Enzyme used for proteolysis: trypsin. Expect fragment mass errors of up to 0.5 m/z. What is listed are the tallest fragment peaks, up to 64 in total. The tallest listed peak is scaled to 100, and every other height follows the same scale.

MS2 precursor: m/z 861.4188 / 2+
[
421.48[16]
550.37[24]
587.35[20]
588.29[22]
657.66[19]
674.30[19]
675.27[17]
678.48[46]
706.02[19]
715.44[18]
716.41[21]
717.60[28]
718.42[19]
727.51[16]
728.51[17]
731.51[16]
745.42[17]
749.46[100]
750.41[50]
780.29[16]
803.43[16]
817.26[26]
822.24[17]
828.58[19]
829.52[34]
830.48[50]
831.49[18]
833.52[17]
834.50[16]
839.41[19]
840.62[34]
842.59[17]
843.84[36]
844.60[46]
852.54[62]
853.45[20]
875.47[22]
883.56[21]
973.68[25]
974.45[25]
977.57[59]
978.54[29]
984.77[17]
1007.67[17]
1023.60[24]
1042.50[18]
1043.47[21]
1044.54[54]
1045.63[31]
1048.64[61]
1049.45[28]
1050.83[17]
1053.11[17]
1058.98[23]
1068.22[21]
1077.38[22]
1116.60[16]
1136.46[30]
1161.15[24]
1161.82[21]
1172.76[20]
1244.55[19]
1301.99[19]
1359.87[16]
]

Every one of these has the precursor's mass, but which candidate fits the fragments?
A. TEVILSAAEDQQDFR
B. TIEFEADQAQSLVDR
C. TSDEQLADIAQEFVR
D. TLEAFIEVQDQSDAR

The peptide is TSDEQLADIAQEFVR (C). Ion matches (b and y): 0 for A, 1 for B, 13 for C and 1 for D.

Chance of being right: 99%
Assignments: 550.37 is y4, 678.48 is y5, 749.46 is y6, 977.57 is y8, 1048.64 is y9, 1161.82 is y10, 674.30 is b6, 745.42 is b7, 1044.54 is b10, 852.54 is precursor-H2O²⁺, 750.41 is y6+i, 978.54 is y8+i, 1045.63 is b10+i, 1049.45 is y9+i